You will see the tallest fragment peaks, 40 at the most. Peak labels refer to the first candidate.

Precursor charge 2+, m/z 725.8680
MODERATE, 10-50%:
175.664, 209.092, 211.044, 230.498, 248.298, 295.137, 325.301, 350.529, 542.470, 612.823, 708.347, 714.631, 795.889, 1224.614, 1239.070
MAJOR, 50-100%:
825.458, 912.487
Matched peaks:
y7	825.458
y8 +S	912.487
y11 +PSQ	1224.614
y11++	612.823
b2-H2O	209.092
Leading candidate: EPPSQSPNTPLQR (probable)
PTMs: none; Molecular formula: C61H99N19O22; Monoisotopic mass: 1449.7212 Da; Precursor error: +0.2 ppm; Bonds covered: 3 of 12; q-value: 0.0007; Source protein: Cullin-7 (CUL7, Q14999); Protein positions: 611-623; Species: Homo sapiens

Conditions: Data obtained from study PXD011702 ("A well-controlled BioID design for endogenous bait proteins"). The sample is from Homo sapiens. HCT116 cells, doxorubicin 1 µM and biotin 50 µM for 24 h, RIPA lysis, streptavidin bead enrichment of biotinylated proteins, on-bead trypsin digestion, label-free LC-MS/MS on Q Exactive (HCD). Enzymatic digestion was performed using trypsin. Source instrument: Q Exactive. These are deconvoluted peaks, so an ion of higher charge, the precursor included, can appear at its 1+ m/z.